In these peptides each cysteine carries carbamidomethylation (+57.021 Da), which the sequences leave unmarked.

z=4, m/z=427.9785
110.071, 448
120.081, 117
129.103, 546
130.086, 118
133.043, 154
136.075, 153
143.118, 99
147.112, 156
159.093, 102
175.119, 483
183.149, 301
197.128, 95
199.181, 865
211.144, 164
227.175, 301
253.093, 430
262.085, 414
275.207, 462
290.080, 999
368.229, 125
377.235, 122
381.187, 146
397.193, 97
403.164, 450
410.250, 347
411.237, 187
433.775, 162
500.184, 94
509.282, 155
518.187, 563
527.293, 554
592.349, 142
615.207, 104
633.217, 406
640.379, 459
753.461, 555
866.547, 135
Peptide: CELDDPLILIHDKK - 99%
PTMs: only the fixed ones; Formula: C75H125N19O24S; Monoisotopic mass: 1707.8866 Da; Error: -1.0 ppm; Explained intensity: 84%
Marked peaks: b2 290.080, int. LI-CO 199.181, b4 518.187, y6 753.461, y4 527.293, y1-H2O 129.103, y2 275.207, y5 640.379, b3 403.164, immonium H 110.071, int. HD 253.093, a2 262.085, b5 633.217, int. PL-CO 183.149, int. LI 227.175, int. PL 211.144, y7++ 433.775, y1 147.112, y4-H2O 509.282, a1 133.043, int. HDK 381.187, y7 866.547, y6-H2O++ 368.229, y6++ 377.235, y1-NH3 130.086, b5-H2O 615.207, b4-H2O 500.184

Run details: Proteolytic enzyme: trypsin. Mass spectrometer used: Q Exactive.